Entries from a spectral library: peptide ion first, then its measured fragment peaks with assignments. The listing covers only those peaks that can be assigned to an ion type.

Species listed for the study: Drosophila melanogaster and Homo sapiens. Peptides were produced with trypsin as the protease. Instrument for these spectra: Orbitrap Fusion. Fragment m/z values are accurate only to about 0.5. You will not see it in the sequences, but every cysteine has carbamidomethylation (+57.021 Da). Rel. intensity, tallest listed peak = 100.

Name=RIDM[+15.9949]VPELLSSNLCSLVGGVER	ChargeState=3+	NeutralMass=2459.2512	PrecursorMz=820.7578
m/z, height (%), ion
129.1, 14, a1
136.1, 20, b2++
175.1, 31, y1
304.2, 14, y2
365.1, 16, y7++ or b6++
385.1, 13, b3
429.2, 16, b7++
460.2, 31, y4
485.8, 35, b8++
517.2, 100, y5
518.2, 25, y5 13C
542.3, 28, b9++
585.9, 20, b10++
616.3, 62, y6
617.2, 20, y6 13C
631.2, 52, b5
632.2, 26, b5 13C
677.5, 13, b12-H2O++
686.2, 40, b12++
729.4, 28, y7
743.0, 50, b13++
816.4, 58, y8
817.4, 26, y8 13C
857.3, 53, b7
858.3, 22, b7 13C
964.9, 39, y18++
970.4, 49, b8
971.4, 30, b8 13C
976.4, 79, y9
977.4, 39, y9 13C
1083.5, 31, b9
1084.4, 17, b9 13C
1089.4, 24, y10
Probability correct: 0.99

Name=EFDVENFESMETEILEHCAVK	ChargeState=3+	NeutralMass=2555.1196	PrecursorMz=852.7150
m/z, height (%), ion
120.1, 94, imm(F)
147.0, 40, y1
229.1, 28, y2-NH3
249.1, 94, a2
277.0, 34, b2
374.1, 90, b3-H2O
392.0, 41, b3
477.2, 39, y4
491.2, 28, b4
614.1, 56, y5
615.2, 29, y5 13C
730.3, 30, y12++
743.1, 35, y6
774.0, 45, y13++
856.4, 47, y7
857.2, 32, y7 13C
881.4, 35, b7
912.0, 61, y15++
969.4, 84, y8
970.4, 39, y8 13C
1033.5, 100, y17++
1098.4, 27, y9
Probability correct: 0.99